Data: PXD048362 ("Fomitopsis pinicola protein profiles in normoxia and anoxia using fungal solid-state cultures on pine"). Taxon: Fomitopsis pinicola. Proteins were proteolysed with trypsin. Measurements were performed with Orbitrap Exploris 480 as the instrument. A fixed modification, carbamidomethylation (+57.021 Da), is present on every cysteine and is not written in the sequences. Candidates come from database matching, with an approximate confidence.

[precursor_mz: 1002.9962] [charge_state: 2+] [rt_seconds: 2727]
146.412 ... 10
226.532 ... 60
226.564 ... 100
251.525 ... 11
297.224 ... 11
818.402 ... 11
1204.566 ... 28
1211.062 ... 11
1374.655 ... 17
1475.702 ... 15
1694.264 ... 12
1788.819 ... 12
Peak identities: y9 (818.402), y13 (1204.566), y15 (1374.655), y16 (1475.702)
Candidate peptides:
#1 EVTSLTAVSNNAGSGENGLGK, 0.60
Observed mass: 2003.978 Da